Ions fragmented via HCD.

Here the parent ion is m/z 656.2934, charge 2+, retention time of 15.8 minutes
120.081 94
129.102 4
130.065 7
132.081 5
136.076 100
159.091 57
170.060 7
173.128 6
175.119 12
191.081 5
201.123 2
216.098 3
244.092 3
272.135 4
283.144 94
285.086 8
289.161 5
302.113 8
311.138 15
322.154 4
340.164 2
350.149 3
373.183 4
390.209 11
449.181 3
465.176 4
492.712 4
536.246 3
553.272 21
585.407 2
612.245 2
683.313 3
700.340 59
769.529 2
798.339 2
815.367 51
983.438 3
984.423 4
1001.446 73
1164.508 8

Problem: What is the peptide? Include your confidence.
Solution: FYWDFYTNR
Reliability: very strong, 99%

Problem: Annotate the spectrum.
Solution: 175.119 [y1+]; 289.161 [y2+]; 390.209 [y3+]; 553.272 [y4+]; 700.340 [y5+]; 815.367 [y6+]; 1001.446 [y7+]; 1164.508 [y8+]; 311.138 [b2+]; 612.245 [b4+]; 272.135 [y2-NH3+]; 373.183 [y3-NH3+]; 536.246 [y4-NH3+]; 683.313 [y5-NH3+]; 798.339 [y6-NH3+]; 983.438 [y7-H2O+]; 984.423 [y7-NH3+]; 492.712 [y7-NH3++]; 283.144 [a2+]; 216.098 [int TN]; 302.113 [int WD]; 322.154 [int YW-CO]; 350.149 [int YW]; 449.181 [int WDF]; 465.176 [int YWD]; 120.081 [imm F]; 136.076 [imm Y]; 159.091 [imm W]

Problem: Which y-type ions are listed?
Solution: y1, y2, y3, y4, y5, y6, y7 and y8.